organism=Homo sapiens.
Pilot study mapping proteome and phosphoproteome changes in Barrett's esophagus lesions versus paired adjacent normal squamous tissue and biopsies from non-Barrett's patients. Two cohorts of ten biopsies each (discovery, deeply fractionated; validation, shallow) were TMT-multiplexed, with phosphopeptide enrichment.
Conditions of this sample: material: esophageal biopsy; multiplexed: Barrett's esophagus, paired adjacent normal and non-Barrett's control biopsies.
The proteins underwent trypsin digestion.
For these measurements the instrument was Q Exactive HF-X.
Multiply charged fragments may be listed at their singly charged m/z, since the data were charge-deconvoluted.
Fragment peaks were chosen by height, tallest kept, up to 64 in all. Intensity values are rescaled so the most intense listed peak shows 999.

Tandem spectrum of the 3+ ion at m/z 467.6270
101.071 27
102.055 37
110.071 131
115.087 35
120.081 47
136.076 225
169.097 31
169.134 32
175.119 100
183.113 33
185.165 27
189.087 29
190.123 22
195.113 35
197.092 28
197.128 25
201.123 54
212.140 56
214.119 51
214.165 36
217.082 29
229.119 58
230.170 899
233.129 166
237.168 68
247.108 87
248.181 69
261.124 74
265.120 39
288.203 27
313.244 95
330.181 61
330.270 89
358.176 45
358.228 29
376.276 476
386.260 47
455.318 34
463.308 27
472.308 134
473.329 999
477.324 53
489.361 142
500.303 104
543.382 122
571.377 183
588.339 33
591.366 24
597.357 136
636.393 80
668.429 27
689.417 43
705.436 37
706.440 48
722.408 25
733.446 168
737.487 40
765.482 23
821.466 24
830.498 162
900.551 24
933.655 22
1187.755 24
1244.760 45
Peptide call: VNK[+229.1629]PPYPK[+229.1629]
ID confidence: firm
Mods: a TMT 6/10/11-plex tag on K3 and a TMT 6/10/11-plex tag on K8; Elemental formula: C61[13C]8H111N13[15N]2O15; Backbone bonds with an ion: 6 of 7; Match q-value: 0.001; Precursor neutral mass: 1399.859 Da; Order not shown by the fragments: V1-N2
Peak assignments:
Imm-Y 136.076
internal PP 195.113
b2-NH3 197.092
b2 214.119
whole tag 230.170
internal PY-CO 233.129
y2(2+) 237.168
internal PY 261.124
internal PPY 358.176
y1 376.276
y2-H2O 455.318
internal NK[+229.1629] 472.308
y2 473.329
a3 543.382
b3 571.377
y3 636.393
b4 668.429
y4 733.446
a5 737.487
b5 765.482
y5 830.498
y6 1187.755